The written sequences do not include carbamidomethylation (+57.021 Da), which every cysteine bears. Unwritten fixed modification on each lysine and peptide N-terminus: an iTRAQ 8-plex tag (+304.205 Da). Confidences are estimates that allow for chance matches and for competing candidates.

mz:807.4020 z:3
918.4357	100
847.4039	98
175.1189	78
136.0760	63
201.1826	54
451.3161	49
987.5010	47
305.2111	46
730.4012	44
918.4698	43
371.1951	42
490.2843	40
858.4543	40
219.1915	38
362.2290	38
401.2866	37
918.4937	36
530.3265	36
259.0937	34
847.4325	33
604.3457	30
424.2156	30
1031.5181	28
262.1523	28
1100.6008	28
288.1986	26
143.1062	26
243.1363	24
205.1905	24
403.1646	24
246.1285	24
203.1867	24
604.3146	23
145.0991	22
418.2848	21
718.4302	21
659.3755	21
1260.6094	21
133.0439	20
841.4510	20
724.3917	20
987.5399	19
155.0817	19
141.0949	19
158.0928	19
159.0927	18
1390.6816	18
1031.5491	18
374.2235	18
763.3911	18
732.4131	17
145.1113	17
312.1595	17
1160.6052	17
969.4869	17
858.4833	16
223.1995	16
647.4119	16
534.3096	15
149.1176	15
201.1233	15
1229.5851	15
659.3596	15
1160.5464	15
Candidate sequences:
- GQNQDALECLEQAEEIIR, high, 99%
PTMs: only the fixed ones; Elemental formula: C93[13C]7H166N29[15N]O37S; Theoretical neutral mass: 2419.1956 Da; Precursor error: -4.7 ppm; Intensity explained: 41%; Backbone bonds with an ion: 16 of 17; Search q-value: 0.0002; Precursor neutral mass: 2419.184 Da
Labelled peaks:
y_1+: 175.1189
y_2+: 288.1986
y_3+: 401.2866
y_4+: 530.3265
y_5+: 659.3755
y_6+: 730.4012
y_7+: 858.4543
y_8+: 987.5010
y_9+: 1100.6008
y_10+: 1260.6094
b_1+: 362.2290
b_2+: 490.2843
b_3+: 604.3457
b_5+: 847.4325
b_6+: 918.4698
b_7+: 1031.5491
b_8+: 1160.6052
y_1-NH3+: 158.0928
y_7-NH3+: 841.4510
y_8-H2O+: 969.4869
LEQ internal: 371.1951
LEC internal: 403.1646
imm. C(cam): 133.0439
cleaved tag: 305.2111

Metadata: The sample was obtained from Felis catus. Sample conditions: time: 7 days post-infection. Proteins were proteolysed with trypsin. Data were collected on TripleTOF 5600.